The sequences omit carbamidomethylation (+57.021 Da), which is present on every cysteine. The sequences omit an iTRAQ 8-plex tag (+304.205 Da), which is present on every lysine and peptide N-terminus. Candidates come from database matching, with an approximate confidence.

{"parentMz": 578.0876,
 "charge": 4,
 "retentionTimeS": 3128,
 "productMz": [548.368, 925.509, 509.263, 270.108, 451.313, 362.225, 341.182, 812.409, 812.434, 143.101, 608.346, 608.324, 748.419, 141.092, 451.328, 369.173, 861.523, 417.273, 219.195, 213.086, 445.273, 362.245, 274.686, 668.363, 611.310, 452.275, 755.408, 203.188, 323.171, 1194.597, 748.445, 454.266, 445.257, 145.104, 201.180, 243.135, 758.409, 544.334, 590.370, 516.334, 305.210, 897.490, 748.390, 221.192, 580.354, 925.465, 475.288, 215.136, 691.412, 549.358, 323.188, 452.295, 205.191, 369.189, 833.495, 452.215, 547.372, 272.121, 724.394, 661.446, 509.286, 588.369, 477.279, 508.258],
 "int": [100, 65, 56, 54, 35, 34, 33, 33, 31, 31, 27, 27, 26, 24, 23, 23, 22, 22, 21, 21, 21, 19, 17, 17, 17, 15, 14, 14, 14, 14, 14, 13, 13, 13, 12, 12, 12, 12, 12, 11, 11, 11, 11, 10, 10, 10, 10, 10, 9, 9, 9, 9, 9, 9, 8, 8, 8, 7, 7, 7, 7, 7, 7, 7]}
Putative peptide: GM(ox)VFGIPDGVLELIPK
Confidence in the match: firm
Mods: oxidation on M2; Molecular formula: C93[13C]14H177N23[15N]2O28S; Precursor error: -4.9 ppm; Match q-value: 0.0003; Source protein: Heparan sulfate proteoglycan 2 (HSPG2, A0ABI8AJX6); Residues: 503-518; Protein's organism: Felis catus; Precursor neutral mass: 2308.321 Da; Order not fixed by the main ion series: P7-G9, V10-L11, E12-L13
Fragment assignments: [(548.368, "y(2)+"), (925.509, "b(6)+"), (509.263, "b(2)+"), (270.108, "int. PDG"), (451.313, "y(1)+"), (362.225, "b(1)+"), (812.434, "b(5)+"), (608.346, "b(3)+"), (369.173, "int. PDGV"), (274.686, "y(2)++"), (755.408, "b(4)+"), (1194.597, "b(9)+"), (544.334, "b(3)-CH4SO+"), (305.210, "cleaved tag"), (580.354, "a(3)+"), (549.358, "y(7)-H2O++"), (452.295, "y(5)++"), (272.121, "int. DGV"), (661.446, "y(3)+")]

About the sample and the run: The origin of the sample is Felis catus. Recorded for this sample: time: 7 days post-infection. The peptides result from digestion with trypsin. Measured on TripleTOF 5600.